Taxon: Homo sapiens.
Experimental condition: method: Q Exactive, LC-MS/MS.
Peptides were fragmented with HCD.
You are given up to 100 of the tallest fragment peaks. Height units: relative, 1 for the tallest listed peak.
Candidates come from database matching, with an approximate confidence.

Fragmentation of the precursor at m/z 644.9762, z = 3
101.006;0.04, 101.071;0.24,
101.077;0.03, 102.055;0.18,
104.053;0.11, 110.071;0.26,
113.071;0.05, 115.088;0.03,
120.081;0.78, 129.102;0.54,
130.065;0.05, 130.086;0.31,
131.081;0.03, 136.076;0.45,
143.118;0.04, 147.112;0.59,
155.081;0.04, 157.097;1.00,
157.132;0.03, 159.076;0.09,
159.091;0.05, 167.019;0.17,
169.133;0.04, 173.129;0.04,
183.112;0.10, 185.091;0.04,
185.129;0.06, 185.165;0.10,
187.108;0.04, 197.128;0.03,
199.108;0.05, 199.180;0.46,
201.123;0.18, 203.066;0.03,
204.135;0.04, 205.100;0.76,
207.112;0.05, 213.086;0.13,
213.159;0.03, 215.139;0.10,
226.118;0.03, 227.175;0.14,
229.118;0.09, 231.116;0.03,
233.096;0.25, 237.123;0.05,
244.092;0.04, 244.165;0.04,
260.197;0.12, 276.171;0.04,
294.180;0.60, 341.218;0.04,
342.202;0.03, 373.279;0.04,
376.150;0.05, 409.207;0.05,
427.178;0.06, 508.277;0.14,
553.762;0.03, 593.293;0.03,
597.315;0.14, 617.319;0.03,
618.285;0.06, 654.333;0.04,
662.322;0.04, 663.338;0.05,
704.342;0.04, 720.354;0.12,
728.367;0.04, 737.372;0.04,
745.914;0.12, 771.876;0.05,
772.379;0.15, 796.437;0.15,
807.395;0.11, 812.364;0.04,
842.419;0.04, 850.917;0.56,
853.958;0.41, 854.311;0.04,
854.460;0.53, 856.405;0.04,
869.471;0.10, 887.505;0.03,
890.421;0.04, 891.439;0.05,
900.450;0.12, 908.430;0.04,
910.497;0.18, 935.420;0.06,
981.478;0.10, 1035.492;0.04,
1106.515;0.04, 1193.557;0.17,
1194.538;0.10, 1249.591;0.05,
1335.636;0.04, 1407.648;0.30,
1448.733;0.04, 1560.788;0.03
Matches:
1) TMSASFDFRVAPDVDFK [0.99]
Formula: C87H129N21O27S
Monoisotopic mass: 1931.9087 Da
Explained intensity: 41%
Bond coverage: 10 of 16
Protein match: Aminoacylase-1 (ACY1, Q03154)
Organism: Homo sapiens
Neutral mass: 1931.907 Da
Residues whose order the peaks leave open: T1-M2, F6-D7, F8-A11, P12-D13
Interpreted peaks: 147.112 -> y1; 294.180 -> y2; 409.207 -> y3; 508.277 -> y4; 720.354 -> y6; 597.315 -> y10^2+; 728.367 -> y12^2+; 771.876 -> y13^2+; 807.395 -> y14^2+; 850.917 -> y15^2+; 233.096 -> b2; 129.102 -> y1-H2O; 130.086 -> y1-NH3; 276.171 -> y2-H2O; 1407.648 -> b13-H2O; 205.100 -> a2; 427.178 -> internal-PDVD; 104.053 -> M immonium; 120.081 -> F immonium